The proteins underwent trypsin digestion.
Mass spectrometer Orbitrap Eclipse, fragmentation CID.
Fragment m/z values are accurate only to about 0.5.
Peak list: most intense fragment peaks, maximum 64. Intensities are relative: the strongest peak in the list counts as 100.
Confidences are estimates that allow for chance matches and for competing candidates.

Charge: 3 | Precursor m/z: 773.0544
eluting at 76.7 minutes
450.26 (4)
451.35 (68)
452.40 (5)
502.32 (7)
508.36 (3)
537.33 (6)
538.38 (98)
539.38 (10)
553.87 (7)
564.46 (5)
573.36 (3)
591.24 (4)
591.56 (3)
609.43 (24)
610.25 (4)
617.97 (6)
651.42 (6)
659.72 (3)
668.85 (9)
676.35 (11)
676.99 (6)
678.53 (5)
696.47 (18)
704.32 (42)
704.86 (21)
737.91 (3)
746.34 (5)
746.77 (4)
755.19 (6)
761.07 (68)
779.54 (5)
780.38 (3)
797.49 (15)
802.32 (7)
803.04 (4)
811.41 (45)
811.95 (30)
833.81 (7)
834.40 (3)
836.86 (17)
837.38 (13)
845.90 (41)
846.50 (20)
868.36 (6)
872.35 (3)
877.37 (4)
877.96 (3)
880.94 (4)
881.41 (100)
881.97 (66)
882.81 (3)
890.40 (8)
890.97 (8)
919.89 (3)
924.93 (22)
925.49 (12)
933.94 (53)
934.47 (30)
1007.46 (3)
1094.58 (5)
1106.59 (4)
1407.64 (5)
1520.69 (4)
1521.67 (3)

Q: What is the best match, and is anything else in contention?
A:
  [+304.2071]-DYYTC[+57.0215]VDDALTSASK[+304.2071]: 0.99

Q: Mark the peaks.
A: 451.35: y1, 538.38: y2, 609.43: y3, 696.47: y4, 797.49: y5, 746.34: b3, 1007.46: b5, 1106.59: b6, 668.85: b8^2, 1407.64: b9, 704.32: b9^2, 1520.69: b10, 761.07: b10^2, 811.41: b11^2, 890.40: b13^2, 933.94: b14^2, 678.53: y4-H2O, 779.54: y5-H2O, 845.90: b12-H2O^2, 881.41: b13-H2O^2, 924.93: b14-H2O^2, 452.40: y1 isotope, 539.38: y2 isotope, 610.25: y3 isotope, 780.38: y5-H2O isotope, 1521.67: b10 isotope

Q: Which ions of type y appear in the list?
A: y1, y2, y3, y4 and y5.

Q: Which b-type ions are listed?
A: b3, b5, b6, b8, b9, b10, b11, b13 and b14.

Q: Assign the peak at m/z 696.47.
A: m/z 696.47: y4, the last 4 residues (SASK), charge 1+.